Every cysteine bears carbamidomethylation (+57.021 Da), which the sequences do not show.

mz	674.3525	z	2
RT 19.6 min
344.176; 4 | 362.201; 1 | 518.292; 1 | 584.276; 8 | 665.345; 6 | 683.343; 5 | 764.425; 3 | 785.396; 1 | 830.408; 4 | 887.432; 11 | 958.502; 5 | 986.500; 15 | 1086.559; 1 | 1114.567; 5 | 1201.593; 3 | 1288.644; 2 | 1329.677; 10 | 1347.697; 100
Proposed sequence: RPSQDVFGVQSK - 99%
Precursor mass error: -2.8 ppm
Bonds covered: 7 of 11
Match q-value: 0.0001
Measured neutral mass: 1346.690 Da
Order not shown by the fragments: R1-D5
Identified fragments:
344.176; 4 none | 362.201; 1 y3 | 518.292; 1 y5 | 584.276; 8 b5 | 665.345; 6 prec-18^2 | 683.343; 5 b6 | 764.425; 3 y7 | 785.396; 1 none | 830.408; 4 b7 | 887.432; 11 b8 | 958.502; 5 a9 | 986.500; 15 b9 | 1086.559; 1 a10 | 1114.567; 5 b10 | 1201.593; 3 b11 | 1288.644; 2 none | 1329.677; 10 none | 1347.697; 100 prec

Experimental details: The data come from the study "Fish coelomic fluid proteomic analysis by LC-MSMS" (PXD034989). Digestion enzyme: trypsin. Instrument of acquisition: timsTOF Pro.